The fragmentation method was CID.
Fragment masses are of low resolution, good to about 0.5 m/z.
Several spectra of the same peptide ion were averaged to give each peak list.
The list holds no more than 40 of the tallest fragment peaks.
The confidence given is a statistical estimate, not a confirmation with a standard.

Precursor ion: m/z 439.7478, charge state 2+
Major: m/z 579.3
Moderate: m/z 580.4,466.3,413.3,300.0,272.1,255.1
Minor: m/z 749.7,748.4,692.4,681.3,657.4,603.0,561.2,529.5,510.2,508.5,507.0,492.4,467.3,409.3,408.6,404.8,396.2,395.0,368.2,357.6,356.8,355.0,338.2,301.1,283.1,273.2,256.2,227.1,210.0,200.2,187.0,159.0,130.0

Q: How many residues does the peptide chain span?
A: Its length is 7 residues.

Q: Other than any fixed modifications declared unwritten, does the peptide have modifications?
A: No, none to report.

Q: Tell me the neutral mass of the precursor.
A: Applying (m/z − 1.00728) × 2 yields 877.481 Da.

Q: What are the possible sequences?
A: WLLGAYR (prob. 0.99)

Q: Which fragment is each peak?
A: 272.1 = a2, 300.0 = b2, 338.2 = y2, 396.2 = b3-NH3, 409.3 = y3, 413.3 = b3, 466.3 = y4, 467.3 = y4 isotope, 579.3 = y5, 580.4 = y5 isotope, 692.4 = y6